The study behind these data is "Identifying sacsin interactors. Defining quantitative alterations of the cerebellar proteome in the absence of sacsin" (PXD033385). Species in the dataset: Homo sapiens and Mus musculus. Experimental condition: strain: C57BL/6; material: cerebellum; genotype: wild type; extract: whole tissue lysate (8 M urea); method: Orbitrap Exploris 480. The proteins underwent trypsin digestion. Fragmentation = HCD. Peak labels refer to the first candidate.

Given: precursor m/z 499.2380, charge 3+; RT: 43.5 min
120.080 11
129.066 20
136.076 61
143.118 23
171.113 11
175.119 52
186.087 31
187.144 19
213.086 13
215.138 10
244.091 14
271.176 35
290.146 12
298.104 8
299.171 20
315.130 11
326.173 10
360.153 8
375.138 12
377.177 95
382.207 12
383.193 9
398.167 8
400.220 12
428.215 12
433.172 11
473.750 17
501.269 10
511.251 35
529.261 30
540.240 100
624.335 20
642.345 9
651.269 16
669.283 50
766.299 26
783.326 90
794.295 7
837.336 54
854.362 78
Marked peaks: 175.119 y1 +R | 290.146 y2 +D | 377.177 y3 +S | 540.240 y4 +Y | 669.283 y5 +E | 783.326 y6 +N | 854.362 y7 +A | 129.066 b2 +AG | 186.087 b3 +G | 299.171 b4 +I | 428.215 b5 +E | 529.261 b6 +T | 642.345 b7 +I | 360.153 y3-NH3 | 651.269 y5-H2O | 766.299 y6-NH3 | 837.336 y7-NH3 | 511.251 b6-H2O | 624.335 b7-H2O | 271.176 a4 | 400.220 a5 | 501.269 a6 | 143.118 GI-CO internal | 171.113 GI internal | 187.144 TI-CO internal | 215.138 TI internal | 244.091 NE internal | 315.130 ANE internal | 136.076 Imm-Y
First choice: AGGIETIANEYSDR
Est. probability: 0.99
Chemical formula: C62H98N18O25 | Precursor mass error: -1.9 ppm | Backbone bonds with an ion: 12 of 13 | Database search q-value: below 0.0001 | Observed mass: 1494.692 Da | Order taken from the database: A1-G2